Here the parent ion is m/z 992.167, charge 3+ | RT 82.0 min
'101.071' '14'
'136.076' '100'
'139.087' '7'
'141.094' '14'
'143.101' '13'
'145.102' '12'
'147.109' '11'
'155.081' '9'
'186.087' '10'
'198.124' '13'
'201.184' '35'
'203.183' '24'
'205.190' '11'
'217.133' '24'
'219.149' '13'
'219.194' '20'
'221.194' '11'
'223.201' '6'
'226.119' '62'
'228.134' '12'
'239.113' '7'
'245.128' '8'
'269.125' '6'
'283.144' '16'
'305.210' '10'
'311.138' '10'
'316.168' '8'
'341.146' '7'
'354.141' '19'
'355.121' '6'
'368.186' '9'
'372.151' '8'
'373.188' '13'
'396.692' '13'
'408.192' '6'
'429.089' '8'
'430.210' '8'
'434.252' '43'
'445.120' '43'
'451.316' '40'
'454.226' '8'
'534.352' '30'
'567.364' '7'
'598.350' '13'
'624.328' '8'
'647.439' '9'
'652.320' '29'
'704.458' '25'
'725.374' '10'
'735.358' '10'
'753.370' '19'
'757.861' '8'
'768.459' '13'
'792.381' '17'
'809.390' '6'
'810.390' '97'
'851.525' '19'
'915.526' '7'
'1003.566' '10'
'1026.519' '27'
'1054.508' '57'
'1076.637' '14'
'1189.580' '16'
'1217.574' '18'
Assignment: (itraq8)-EW(diox)TGPFYFVQGADPQFGLM(ox)K(itraq8)
Confidence: 90%
Modifications: an iTRAQ 8-plex tag on the N-terminus, dioxidation on W2, oxidation on M19 and an iTRAQ 8-plex tag on K20 | Formula: C125[13C]14H200N30[15N]2O38S | Monoisotopic mass: 2973.4832 Da | Bond coverage: 10 of 19 | Protein: Serine/threonine-protein phosphatase CPPED1 (Cpped1, Q66H71) | Protein positions: 28-47 | Neutral mass: 2973.479 Da | Order not shown by the fragments: P5-F6, F8-Q15, G17-L18
Fragment annotation: 451.316 is y1, 598.350 is y2, 768.459 is y4, 915.526 is y5, 434.252 is b1, 652.320 is b2, 753.370 is b3, 810.390 is b4, 1054.508 is b6, 1217.574 is b7, 534.352 is y2-CH4SO, 647.439 is y3-CH4SO, 704.458 is y4-CH4SO, 851.525 is y5-CH4SO, 1076.637 is y7-CH4SO, 735.358 is b3-H2O, 792.381 is b4-H2O, 624.328 is a2, 725.374 is a3, 1026.519 is a6, 1189.580 is a7, 155.081 is int(GP), 186.087 is int(QG), 198.124 is int(PQ-CO), 217.133 is int(PF-CO), 226.119 is int(PQ), 228.134 is int(VQ), 245.128 is int(PF), 283.144 is int(FY-CO), 311.138 is int(FY), 341.146 is int(DPQ), 372.151 is int(QGAD), 373.188 is int(PQF), 408.192 is int(PFY), 430.210 is int(PQFG), 101.071 is immonium Q, 136.076 is immonium Y, 305.210 is cleaved tag

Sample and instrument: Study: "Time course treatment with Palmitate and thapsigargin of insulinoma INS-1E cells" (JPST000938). Sample: Rattus rattus. Recorded for this sample: material: INS-1E insulinoma cells; strain: INS-1E. Digestion of the proteins employed trypsin. Setup: LTQ Orbitrap Velos, HCD.